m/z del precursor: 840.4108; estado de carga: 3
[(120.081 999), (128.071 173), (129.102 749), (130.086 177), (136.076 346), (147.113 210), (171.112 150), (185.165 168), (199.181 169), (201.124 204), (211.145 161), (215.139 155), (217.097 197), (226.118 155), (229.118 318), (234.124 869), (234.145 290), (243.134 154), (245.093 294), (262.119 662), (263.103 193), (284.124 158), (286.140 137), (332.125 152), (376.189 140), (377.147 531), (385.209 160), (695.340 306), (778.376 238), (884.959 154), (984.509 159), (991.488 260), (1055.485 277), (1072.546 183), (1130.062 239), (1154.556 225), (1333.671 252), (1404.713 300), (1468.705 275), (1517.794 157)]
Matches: no peptide assigned

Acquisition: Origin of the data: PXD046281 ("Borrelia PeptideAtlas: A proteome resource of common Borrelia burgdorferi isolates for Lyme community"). The sample was sourced from Borreliella burgdorferi. Conditions of this sample: run type: fraction series; strain: B31-5A4; extract: total proteome, high pH reversed-phase fractionation; fraction: fraction 8.